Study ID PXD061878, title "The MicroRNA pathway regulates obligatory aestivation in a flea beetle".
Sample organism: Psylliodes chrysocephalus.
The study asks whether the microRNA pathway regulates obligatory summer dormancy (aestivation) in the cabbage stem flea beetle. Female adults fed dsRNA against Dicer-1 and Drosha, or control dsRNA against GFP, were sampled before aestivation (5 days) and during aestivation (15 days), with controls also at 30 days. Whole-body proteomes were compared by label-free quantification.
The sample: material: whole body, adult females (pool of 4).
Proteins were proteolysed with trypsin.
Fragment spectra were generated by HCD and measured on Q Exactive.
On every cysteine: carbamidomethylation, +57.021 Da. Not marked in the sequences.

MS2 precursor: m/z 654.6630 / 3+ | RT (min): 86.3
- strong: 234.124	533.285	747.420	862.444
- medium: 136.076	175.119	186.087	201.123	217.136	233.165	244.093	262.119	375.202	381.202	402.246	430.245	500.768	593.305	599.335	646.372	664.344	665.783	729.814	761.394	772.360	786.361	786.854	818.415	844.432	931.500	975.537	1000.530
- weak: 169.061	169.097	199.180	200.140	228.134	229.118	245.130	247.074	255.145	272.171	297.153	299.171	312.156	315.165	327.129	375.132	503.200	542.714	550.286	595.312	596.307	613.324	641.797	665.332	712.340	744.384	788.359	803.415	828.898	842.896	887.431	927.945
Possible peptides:
#1 ANLNSIMDQIDTLMNLR, 0.99
Modifications: none
Chemical formula: C81H140N24O28S2
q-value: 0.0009
Protein: Exocyst complex component 2 (PSYICH_LOCUS10558, A0A9P0GGP5)
Taxon: Psylliodes chrysocephalus
Residues whose order the peaks leave open: A1-N2, N4-I6, M7-Q9, N15-L16
Fragment matches:
| m/z | ion |
|---|---|
| 169.061 | b2-17 |
| 175.119 | y1 |
| 186.087 | b2 |
| 297.153 | internal LNS-18 |
| 299.171 | b3 |
| 315.165 | internal LNS |
| 375.132 | internal MDQ |
| 402.246 | y3 |
| 533.285 | y4 |
| 596.307 | b6-17 |
| 613.324 | b6 |
| 646.372 | y5 |
| 747.420 | y6 |
| 844.432 | y7-18 |
| 862.444 | y7 |
| 975.537 | y8 |